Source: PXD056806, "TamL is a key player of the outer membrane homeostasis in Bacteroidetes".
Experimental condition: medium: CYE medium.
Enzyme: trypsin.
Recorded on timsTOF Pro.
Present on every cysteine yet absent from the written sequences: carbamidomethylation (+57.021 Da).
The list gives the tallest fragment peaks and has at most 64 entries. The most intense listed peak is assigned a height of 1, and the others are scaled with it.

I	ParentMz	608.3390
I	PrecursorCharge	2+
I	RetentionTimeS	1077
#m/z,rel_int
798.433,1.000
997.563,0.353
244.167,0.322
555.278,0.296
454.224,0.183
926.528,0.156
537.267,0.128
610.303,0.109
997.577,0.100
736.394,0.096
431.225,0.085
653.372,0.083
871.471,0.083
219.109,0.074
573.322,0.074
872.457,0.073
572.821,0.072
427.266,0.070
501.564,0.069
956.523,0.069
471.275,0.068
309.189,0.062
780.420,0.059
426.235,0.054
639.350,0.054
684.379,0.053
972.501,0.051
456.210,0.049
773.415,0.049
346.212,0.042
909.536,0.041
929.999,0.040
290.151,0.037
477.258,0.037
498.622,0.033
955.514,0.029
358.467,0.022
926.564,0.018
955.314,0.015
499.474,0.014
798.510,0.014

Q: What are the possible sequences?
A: AFAKPQEVTPK
Assignment confidence: 99%
Other candidates: none found

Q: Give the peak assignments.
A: 219.11 (b2) | 244.17 (y2) | 290.15 (b3) | 555.28 (internal-PQEVT) | 572.82 (y10^2+) | 573.32 (y5) | 780.42 (y7-18) | 798.43 (y7) | 871.47 (b8) | 926.53 (y8) | 972.50 (b9) | 997.56 (y9)